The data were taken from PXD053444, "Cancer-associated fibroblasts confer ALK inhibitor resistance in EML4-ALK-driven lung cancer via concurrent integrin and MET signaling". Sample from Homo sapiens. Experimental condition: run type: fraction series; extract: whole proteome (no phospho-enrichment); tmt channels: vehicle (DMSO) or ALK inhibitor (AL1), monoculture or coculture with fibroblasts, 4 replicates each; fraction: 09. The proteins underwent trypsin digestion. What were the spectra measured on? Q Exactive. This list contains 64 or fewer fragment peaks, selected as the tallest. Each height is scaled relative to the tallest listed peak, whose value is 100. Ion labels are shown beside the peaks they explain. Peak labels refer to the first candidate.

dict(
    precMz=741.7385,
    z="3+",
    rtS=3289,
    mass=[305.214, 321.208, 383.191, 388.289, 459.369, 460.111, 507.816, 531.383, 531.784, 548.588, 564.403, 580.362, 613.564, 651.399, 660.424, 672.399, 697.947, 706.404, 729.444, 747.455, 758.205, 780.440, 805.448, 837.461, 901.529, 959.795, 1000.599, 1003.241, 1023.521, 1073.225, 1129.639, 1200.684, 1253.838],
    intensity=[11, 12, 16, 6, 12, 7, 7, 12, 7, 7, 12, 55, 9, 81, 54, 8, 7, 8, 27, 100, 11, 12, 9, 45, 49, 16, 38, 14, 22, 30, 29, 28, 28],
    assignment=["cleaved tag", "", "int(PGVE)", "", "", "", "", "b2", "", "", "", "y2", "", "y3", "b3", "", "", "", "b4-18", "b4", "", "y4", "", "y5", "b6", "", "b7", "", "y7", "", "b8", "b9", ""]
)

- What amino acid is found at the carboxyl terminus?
  K, lysine.

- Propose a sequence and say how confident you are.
    (+304.21)-LLESPGVEAGEGEAEK(+304.21): 0.99

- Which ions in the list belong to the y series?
  y2, y3, y4, y5 and y7.

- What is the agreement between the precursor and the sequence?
  +0.4 ppm, based on a calculated m/z of 741.7382.

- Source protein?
  Phostensin (PPP1R18, Q6NYC8), residues 365 to 380.

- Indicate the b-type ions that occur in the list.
  b2, b3, b4, b6, b7, b8 and b9.